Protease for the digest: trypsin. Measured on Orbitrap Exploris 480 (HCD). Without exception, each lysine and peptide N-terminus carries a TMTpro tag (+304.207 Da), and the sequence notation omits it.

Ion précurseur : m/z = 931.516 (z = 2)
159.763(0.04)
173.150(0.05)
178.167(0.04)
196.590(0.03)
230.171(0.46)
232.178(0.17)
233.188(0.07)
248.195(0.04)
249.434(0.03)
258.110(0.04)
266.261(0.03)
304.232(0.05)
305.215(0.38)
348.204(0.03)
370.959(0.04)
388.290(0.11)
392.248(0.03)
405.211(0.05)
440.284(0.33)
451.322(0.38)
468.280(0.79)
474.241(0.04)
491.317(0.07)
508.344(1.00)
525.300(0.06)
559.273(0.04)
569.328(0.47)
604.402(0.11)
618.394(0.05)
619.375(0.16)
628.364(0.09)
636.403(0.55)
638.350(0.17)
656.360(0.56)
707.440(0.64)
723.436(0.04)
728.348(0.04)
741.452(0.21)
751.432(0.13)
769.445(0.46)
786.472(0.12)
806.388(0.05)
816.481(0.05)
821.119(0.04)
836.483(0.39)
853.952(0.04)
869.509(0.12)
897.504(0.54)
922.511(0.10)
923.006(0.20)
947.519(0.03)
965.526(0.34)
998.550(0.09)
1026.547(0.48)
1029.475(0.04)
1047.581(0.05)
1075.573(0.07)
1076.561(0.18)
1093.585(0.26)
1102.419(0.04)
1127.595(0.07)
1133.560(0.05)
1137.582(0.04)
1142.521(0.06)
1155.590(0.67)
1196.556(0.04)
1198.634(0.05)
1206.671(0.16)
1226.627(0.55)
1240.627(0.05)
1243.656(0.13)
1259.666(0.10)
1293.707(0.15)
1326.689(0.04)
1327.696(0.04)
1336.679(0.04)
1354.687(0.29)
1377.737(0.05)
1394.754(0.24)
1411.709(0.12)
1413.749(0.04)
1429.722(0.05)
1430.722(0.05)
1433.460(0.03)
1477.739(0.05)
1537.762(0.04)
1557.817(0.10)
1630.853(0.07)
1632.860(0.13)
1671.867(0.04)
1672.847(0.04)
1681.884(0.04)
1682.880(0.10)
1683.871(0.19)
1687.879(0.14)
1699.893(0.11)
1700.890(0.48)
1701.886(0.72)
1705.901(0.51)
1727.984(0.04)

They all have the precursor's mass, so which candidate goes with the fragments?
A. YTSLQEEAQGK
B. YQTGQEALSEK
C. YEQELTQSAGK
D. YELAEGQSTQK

Candidate A. Compare the matched b and y ions: 20 for A, 4 for B, 7 for C and 4 for D.

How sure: confident, 99%
Fragment annotation: 451.32 (y1 +K) | 508.34 (y2 +G) | 636.40 (y3 +Q) | 707.44 (y4 +A) | 836.48 (y5 +E) | 965.53 (y6 +E) | 1093.59 (y7 +Q) | 1206.67 (y8 +L) | 1293.71 (y9 +S) | 1394.75 (y10 +T) | 468.28 (b1 +Y) | 569.33 (b2 +T) | 656.36 (b3 +S) | 769.45 (b4 +L) | 897.50 (b5 +Q) | 1026.55 (b6 +E) | 1155.59 (b7 +E) | 1226.63 (b8 +A) | 1354.69 (b9 +Q) | 1411.71 (b10 +G) | 491.32 (y2-NH3) | 618.39 (y3-H2O) | 619.38 (y3-NH3) | 947.52 (y6-H2O) | 1075.57 (y7-H2O) | 1076.56 (y7-NH3) | 638.35 (b3-H2O) | 751.43 (b4-H2O) | 1137.58 (b7-H2O) | 1336.68 (b9-H2O) | 440.28 (a1) | 628.36 (a3) | 741.45 (a4) | 869.51 (a5) | 998.55 (a6) | 1127.60 (a7) | 1198.63 (a8) | 1326.69 (a9) | 922.51 (parent-H2O 2+) | 923.01 (parent-NH3 2+) | 258.11 (internal QE) | 305.22 (tag ion) | 1327.70 (a9 isotope)
Apparently also in the isolation window: SVIPDGPAAQDGK (2+, m/z 932.03): 604.40 (b3) | 816.48 (b5) | 1047.58 (y8) | 1259.67 (y10)